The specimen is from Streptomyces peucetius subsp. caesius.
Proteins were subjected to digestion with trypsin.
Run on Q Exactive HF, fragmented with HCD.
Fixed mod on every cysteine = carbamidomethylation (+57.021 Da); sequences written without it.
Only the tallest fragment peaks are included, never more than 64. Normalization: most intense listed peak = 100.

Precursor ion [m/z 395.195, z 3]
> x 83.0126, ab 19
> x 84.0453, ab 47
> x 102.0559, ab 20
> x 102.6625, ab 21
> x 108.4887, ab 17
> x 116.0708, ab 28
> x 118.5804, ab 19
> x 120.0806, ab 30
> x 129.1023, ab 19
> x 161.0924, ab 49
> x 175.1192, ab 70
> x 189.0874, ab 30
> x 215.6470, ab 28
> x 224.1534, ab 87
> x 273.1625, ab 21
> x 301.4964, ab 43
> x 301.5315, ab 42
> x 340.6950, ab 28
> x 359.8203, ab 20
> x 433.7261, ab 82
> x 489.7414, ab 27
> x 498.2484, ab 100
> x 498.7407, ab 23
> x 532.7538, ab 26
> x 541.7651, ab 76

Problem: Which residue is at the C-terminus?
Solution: Arginine (R).

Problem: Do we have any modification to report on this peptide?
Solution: No, none to report.

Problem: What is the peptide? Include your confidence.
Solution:
1) TSEGESVYRR, probability 99%

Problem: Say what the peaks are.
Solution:
175.1192: y1
340.6950: y5(2+)
433.7261: y7(2+)
498.2484: y8(2+)
541.7651: y9(2+)
189.0874: b2
532.7538: y9-H2O(2+)
161.0924: a2
84.0453: immonium E-H2O
102.0559: immonium E

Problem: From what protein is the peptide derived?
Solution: Transcriptional repressor (OGH68_11380, A0ABY6I4X4), residues 74 to 83.

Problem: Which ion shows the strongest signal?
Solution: The ion at m/z 498.2484 is y8(2+), corresponding to the last 8 residues (EGESVYRR), charge 2+.